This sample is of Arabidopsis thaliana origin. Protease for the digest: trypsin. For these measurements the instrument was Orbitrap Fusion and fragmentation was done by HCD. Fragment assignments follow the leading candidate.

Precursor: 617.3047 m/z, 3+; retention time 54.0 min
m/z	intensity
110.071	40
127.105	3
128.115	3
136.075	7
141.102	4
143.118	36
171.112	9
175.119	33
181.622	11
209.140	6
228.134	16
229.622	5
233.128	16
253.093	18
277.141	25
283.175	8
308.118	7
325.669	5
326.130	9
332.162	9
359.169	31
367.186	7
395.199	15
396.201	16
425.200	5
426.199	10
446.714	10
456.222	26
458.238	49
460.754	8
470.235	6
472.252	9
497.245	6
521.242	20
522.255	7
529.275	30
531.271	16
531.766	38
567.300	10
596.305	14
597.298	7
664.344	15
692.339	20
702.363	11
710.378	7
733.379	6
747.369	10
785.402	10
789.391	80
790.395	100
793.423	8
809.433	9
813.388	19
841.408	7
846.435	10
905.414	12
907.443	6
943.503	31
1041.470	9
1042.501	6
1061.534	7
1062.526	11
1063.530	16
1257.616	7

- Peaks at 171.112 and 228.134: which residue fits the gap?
  Peak-to-peak difference 57.022; matches glycine (G), residue mass 57.021.

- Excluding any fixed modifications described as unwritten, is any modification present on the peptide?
  No reportable modification.

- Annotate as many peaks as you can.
  175.12: y1+ | 458.24: y4+ | 229.62: y4++ | 529.28: y5+ | 692.34: y6+ | 789.39: y7+ | 395.20: y7++ | 1041.47: y9+ | 521.24: y9++ | 171.11: b2+ | 228.13: b3+ | 809.43: b8+ | 1061.53: b10+ | 531.27: b10++ | 522.26: b10-H2O++ | 143.12: a2+ | 253.09: internal HD | 326.13: internal GMH | 332.16: internal PYA | 425.20: internal GMHV | 110.07: imm. H | 136.08: imm. Y

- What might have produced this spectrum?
  GLGMHVITHDPYAPADR, 99%

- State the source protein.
  D-3-phosphoglycerate dehydrogenase 3, chloroplastic (PGDH3, Q9LT69), residues 206 to 222; number of other genes with the same peptide: 2.